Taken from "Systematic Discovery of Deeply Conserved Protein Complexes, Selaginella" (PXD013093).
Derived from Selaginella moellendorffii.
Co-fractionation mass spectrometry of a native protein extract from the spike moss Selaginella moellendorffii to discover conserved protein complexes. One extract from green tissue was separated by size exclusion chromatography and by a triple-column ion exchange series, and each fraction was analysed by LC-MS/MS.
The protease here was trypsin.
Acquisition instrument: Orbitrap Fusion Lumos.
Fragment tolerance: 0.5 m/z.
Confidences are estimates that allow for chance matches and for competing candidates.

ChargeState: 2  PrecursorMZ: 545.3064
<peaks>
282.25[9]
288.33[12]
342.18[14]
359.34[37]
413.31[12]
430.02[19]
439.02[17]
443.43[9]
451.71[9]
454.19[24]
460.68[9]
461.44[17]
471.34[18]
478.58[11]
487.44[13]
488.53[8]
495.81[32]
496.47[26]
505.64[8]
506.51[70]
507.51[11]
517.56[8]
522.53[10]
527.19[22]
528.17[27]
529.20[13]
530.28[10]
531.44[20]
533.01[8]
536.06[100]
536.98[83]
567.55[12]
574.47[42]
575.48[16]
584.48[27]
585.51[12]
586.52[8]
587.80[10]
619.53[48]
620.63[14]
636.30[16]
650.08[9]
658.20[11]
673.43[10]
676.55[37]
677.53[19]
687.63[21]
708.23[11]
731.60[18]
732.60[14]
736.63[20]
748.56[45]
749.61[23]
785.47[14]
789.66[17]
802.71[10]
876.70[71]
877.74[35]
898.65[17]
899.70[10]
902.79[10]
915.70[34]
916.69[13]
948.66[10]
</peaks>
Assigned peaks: 288.33: y2 | 359.34: y3 | 506.51: y4 | 619.53: y5 | 748.56: y6 | 876.70: y7 | 439.02: y7²⁺ | 495.81: y8²⁺ | 471.34: b4 | 584.48: b5 | 915.70: b8 | 898.65: b8-NH3 | 731.60: b6 or y6-NH3 | 507.51: y4 iso1 | 585.51: b5 iso1 | 620.63: y5 iso1 | 749.61: y6 iso1 | 877.74: y7 iso1 | 899.70: b8-NH3 iso1 | 916.69: b8 iso1
Rank 1: VNQELFAIR - confident
Formula: C49H80N14O14; Theoretical neutral mass: 1088.5978 Da; Error: +0.4 ppm; Cleavages seen: 8 of 8; Measured neutral mass: 1088.598 Da; Stretches of unproven order: none